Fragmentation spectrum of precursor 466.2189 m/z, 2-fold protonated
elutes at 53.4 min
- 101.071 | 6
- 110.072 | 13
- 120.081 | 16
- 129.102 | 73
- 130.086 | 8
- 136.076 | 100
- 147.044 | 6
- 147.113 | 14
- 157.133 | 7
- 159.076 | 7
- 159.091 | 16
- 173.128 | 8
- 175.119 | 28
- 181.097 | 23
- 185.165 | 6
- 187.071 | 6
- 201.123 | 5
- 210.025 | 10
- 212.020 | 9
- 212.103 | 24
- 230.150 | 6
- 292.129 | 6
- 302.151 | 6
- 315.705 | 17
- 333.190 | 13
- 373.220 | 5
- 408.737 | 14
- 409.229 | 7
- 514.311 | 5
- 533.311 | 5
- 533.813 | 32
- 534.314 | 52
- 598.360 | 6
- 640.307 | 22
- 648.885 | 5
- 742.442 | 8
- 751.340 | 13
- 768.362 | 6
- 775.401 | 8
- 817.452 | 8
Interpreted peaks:
ion	m/z
imm Q	101.071
y1-H2O	129.102
y1-NH3	130.086
imm Y	136.076
y1	147.113
imm W	159.091
b2	292.129
y2	333.190
y5	640.307
y6-NH3	751.340
y6	768.362
Leading candidate: YQGSYWK [99%]
Mods: none
Monoisotopic mass: 930.4236 Da
Share of listed intensity explained: 44%
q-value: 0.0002
Source protein: Stimulator of interferon genes protein (Sting1, Q3TBT3)
Position in protein: 77-83

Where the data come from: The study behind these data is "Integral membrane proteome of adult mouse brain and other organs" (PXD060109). Origin (species): Mus musculus. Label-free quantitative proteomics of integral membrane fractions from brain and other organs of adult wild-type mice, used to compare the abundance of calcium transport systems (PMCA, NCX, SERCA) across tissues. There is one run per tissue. Conditions of this sample: genotype: wild type; material: intestine; extract: integral membrane fraction (carbonate-extracted); time: adult. The protease used was trypsin.